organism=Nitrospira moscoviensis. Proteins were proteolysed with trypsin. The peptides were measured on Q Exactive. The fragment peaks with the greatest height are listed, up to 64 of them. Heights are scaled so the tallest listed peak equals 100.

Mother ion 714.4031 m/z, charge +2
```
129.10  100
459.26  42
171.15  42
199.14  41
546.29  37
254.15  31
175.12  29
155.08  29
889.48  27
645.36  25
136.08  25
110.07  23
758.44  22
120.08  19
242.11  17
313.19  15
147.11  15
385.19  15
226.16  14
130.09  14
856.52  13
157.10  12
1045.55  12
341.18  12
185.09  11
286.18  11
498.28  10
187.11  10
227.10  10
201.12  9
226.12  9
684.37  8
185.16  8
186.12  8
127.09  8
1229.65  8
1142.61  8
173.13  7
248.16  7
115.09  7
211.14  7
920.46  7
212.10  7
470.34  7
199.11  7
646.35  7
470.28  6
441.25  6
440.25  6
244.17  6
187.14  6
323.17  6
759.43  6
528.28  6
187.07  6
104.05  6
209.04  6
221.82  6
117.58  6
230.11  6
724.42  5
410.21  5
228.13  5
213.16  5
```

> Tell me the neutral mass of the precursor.
First m/z − 1.00728, then × 2: 1426.792 Da.

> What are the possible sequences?
VVSPGVMIVSPNTK (very strong, 99%)

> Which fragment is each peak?
| m/z | ion |
|---|---|
| 147.11 | y1 +K |
| 248.16 | y2 +T |
| 459.26 | y4 +PN |
| 546.29 | y5 +S |
| 645.36 | y6 +V |
| 758.44 | y7 +I |
| 889.48 | y8 +M |
| 1045.55 | y10 +GV |
| 1142.61 | y11 +P |
| 1229.65 | y12 +S |
| 199.14 | b2 +VV |
| 286.18 | b3 +S |
| 440.25 | b5 +PG |
| 129.10 | y1-H2O |
| 130.09 | y1-NH3 |
| 441.25 | y4-H2O |
| 528.28 | y5-H2O |
| 171.15 | a2 |
| 242.11 | internal-SPG |
| 254.15 | internal-PGV |
| 341.18 | internal-VSPG |
| 385.19 | internal-PGVM |
| 104.05 | imm. M |

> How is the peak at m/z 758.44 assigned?
That's y7 at m/z 758.44, in other words the last 7 residues (IVSPNTK), charge 1+.

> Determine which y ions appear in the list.
y1, y2, y4, y5, y6, y7, y8, y10, y11 and y12.

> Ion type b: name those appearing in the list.
b2, b3 and b5.